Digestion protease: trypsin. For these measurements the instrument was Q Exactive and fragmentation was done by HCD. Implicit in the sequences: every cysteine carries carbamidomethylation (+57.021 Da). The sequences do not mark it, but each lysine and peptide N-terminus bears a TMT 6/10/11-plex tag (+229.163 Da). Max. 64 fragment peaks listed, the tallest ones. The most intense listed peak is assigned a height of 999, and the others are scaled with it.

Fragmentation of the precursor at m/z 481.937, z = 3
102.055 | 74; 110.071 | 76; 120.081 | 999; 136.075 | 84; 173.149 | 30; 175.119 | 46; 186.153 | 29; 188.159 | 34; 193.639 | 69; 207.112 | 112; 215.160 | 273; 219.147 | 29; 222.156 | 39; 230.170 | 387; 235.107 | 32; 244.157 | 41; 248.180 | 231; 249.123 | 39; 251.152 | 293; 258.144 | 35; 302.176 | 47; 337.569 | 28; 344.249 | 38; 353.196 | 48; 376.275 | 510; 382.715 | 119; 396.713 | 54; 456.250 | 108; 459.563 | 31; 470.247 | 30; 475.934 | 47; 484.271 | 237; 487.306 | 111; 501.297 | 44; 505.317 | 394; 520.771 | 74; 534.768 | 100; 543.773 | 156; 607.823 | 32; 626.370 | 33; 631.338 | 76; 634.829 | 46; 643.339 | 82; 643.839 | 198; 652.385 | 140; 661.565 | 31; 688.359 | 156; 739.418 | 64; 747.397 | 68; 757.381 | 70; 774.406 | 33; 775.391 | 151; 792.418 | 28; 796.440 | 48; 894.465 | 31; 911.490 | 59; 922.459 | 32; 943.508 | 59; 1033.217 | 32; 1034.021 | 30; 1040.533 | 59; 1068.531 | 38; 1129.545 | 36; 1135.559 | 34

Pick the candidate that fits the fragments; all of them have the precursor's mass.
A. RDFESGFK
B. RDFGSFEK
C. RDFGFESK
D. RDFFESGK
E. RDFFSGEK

It's B: RDFGSFEK. A count of matched b and y ions gives 8 for A, 15 for B, 10 for C, 8 for D and 10 for E.

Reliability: 99%
Ion assignments: 120.081 -> F immonium, 376.275 -> y(1), 505.317 -> y(2), 230.170 -> intact tag, 251.152 -> b(2)^2+, 484.271 -> b(2)-NH3, 688.359 -> b(4)-NH3, 775.391 -> b(5)-NH3, 652.385 -> y(3), 207.112 -> int(SF-CO), 487.306 -> y(2)-H2O, 534.768 -> b(7)^2+, 631.338 -> b(3)-NH3, 102.055 -> E immonium, 193.639 -> b(1)^2+, 739.418 -> y(4), 1040.533 -> a(7), 943.508 -> y(6), 396.713 -> b(5)^2+, 796.440 -> y(5), 353.196 -> b(4)^2+, 475.934 -> p-H2O^3+, 501.297 -> b(2), 244.157 -> y(2)-H2O^2+, 1068.531 -> b(7), 774.406 -> b(5)-H2O, 235.107 -> int(SF), 922.459 -> b(6)-NH3, 470.247 -> b(6)^2+, 792.418 -> b(5)